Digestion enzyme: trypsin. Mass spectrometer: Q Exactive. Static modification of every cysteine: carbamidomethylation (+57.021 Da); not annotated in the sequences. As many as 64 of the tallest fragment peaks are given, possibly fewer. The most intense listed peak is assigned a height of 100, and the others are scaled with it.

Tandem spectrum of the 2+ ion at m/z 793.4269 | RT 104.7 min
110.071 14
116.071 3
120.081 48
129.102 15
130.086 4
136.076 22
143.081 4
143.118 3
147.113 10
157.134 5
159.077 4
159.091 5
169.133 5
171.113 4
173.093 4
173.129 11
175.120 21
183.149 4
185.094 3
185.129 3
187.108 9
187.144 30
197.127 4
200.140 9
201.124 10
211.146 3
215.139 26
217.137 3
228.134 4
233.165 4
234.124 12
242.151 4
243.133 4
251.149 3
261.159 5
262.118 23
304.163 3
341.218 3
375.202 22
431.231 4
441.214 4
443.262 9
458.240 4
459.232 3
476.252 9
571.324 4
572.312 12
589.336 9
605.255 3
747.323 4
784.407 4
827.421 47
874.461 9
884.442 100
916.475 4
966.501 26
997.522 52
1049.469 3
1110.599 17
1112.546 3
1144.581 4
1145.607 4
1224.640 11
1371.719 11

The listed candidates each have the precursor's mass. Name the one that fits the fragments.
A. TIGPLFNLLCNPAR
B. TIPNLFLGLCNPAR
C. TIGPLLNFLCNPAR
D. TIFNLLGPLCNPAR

Which one? D, TIFNLLGPLCNPAR.

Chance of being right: 0.99
Assignments: y1 = 175.120; y7 = 827.421; y8 = 884.442; y9 = 997.522; y10 = 1110.599; y11 = 1224.640; y12 = 1371.719; b2 = 215.139; b4 = 476.252; b5 = 589.336; b2-H2O = 197.127; b4-H2O = 458.240; b5-H2O = 571.324; b5-NH3 = 572.312; a2 = 187.144; int(LG-CO) = 143.118; int(LG) = 171.113; int(PL-CO) = 183.149; int(NL-CO) = 200.140; int(PL) = 211.146; int(NL) = 228.134; int(IF-CO) = 233.165; int(FN-CO) = 234.124; int(IF) = 261.159; int(FN) = 262.118; int(NLL) = 341.218; int(IFN) = 375.202; imm(F) = 120.081